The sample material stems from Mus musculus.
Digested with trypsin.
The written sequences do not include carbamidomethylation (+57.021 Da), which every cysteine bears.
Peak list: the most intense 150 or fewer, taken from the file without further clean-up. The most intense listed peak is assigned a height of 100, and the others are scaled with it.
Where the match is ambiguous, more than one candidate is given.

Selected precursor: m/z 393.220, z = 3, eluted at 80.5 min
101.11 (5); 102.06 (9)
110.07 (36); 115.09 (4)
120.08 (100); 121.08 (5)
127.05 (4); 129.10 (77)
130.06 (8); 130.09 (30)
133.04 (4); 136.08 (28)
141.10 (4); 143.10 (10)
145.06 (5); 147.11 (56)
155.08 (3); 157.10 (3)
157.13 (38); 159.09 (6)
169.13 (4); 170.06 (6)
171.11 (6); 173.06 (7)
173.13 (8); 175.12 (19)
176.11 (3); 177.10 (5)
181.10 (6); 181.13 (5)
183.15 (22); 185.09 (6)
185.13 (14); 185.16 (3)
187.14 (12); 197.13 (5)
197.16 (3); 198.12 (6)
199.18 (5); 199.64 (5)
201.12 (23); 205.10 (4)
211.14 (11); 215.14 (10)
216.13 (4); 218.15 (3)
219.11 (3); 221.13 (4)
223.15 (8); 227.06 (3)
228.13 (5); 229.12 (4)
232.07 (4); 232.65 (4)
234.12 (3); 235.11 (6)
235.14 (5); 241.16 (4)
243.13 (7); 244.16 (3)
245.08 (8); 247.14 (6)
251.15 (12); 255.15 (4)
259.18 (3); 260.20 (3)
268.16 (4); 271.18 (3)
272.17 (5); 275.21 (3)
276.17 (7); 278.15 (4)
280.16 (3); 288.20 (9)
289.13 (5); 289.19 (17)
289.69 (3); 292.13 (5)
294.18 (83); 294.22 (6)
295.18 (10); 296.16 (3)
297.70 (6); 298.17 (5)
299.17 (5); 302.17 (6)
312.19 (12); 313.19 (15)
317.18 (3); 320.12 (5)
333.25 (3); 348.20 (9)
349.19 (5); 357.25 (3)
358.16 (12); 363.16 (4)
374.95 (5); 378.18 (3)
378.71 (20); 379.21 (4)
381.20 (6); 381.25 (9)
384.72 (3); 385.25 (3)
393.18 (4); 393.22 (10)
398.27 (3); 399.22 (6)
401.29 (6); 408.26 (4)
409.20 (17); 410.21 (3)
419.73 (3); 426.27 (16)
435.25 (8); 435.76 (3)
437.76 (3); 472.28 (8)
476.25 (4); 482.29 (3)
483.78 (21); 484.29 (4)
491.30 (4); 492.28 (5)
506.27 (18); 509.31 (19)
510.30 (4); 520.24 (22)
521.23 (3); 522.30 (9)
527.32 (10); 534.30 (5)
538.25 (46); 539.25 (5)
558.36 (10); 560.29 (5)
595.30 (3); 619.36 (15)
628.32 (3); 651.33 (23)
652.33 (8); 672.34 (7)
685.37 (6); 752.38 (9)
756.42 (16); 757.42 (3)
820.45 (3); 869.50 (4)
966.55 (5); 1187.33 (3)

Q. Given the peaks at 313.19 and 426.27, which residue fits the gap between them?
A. The residue mass of leucine or isoleucine (L/I) is 113.08, which matches the gap of 113.08.

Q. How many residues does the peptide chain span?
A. It contains 10 residues.

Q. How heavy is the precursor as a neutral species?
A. The m/z less the proton mass (1.00728), all multiplied by 3, is 1176.638 Da.

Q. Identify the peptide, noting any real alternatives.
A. {"KSPLTLEDFK": "99%"}

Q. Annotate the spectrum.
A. 147.11 y1 | 294.18 y2 | 538.25 y4 | 651.33 y5 | 752.38 y6 | 216.13 b2 | 313.19 b3 | 157.10 b3++ | 426.27 b4 | 527.32 b5 | 129.10 y1-H2O | 130.09 y1-NH3 | 276.17 y2-H2O | 520.24 y4-H2O | 198.12 b2-H2O | 296.16 b3-NH3 | 408.26 b4-H2O | 509.31 b5-H2O | 312.19 b6-NH3++ | 101.11 a1 | 398.27 a4 | 280.16 internal SPL-H2O | 298.17 internal SPL | 358.16 internal LED | 399.22 internal SPLT | 102.06 imm. E | 120.08 imm. F | 121.08 imm. F isotope | 295.18 y2 isotope | 652.33 y5 isotope

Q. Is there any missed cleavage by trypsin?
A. 1 altogether: after K1.

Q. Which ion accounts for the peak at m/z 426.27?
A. m/z 426.27 is assigned as b4, that is, the first 4 residues (KSPL), charge 1+.